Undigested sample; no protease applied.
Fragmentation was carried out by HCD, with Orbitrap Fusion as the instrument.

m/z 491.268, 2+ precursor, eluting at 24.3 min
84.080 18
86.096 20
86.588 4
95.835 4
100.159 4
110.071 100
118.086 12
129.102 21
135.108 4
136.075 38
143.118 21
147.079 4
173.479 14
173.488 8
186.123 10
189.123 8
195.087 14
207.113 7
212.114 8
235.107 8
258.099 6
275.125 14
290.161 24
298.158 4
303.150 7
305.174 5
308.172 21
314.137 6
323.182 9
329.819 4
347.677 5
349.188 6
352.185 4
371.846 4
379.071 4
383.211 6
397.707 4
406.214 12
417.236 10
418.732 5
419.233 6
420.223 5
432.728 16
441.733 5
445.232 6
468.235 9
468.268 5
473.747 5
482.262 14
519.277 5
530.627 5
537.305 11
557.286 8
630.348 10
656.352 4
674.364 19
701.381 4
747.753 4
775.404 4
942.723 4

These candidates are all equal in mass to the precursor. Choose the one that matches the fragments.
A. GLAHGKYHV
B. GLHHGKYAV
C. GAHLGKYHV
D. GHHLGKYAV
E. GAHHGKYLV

Answer: B (GLHHGKYAV). b and y ions matched: 3 for A, 10 for B, 2 for C, 8 for D and 2 for E.

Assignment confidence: 99%
Peak annotations:
- 84.080: immonium K-NH3
- 86.096: immonium L/I
- 110.071: immonium H
- 118.086: y1
- 136.075: immonium Y
- 143.118: a2
- 186.123: GK internal
- 189.123: y2
- 195.087: HG internal
- 207.113: YA-CO internal
- 235.107: YA internal
- 275.125: HH internal
- 290.161: b3-H2O
- 308.172: b3
- 323.182: HGK internal
- 349.188: GKY internal
- 352.185: y3
- 397.707: y7-NH3^2+
- 406.214: y7^2+
- 417.236: a4
- 420.223: GKYA internal
- 432.728: b8^2+
- 445.232: b4
- 482.262: p-H2O^2+
- 537.305: y5
- 630.348: b6
- 674.364: y6
- 775.404: b7-H2O